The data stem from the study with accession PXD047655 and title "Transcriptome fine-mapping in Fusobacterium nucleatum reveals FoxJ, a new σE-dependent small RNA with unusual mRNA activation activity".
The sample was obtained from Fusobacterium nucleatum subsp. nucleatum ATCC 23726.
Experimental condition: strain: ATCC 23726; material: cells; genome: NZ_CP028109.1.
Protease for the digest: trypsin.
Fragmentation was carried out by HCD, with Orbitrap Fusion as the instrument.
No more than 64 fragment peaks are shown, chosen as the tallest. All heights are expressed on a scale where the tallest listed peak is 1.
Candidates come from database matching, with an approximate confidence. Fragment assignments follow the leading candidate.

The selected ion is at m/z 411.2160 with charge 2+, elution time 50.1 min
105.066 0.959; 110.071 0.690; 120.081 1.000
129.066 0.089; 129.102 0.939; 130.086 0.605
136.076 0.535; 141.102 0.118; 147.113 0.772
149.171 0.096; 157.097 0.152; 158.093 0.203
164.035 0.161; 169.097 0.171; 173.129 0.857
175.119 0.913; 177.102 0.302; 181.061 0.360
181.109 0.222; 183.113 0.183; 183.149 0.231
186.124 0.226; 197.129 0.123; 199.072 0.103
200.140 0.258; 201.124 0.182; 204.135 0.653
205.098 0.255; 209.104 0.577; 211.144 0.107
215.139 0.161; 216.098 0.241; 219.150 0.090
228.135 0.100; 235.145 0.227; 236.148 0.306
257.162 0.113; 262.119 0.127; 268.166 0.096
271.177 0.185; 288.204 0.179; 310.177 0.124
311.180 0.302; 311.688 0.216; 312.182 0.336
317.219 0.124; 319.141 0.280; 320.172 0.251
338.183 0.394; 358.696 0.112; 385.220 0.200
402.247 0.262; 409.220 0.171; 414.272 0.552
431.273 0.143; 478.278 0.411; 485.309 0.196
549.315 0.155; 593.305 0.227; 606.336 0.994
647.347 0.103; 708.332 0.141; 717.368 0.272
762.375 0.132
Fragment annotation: immonium F at 120.081, y1-17 at 158.093, y1 at 175.119, b2-17 at 199.072, b2 at 216.098, y2-17 at 271.177, y2 at 288.204, internal-GFN at 319.141, y3-17 at 385.220, y3 at 402.247, y4 at 549.315, y5 at 606.336, y6-17 at 717.368
ID: SQGFNIR
Probability: 0.99
Modifications: none; Intensity explained: 25%; Protein: DNA primase (dnaG, D5RBS5); Location: 322-328; Neutral mass: 820.417 Da; Stretches of unproven order: S1-Q2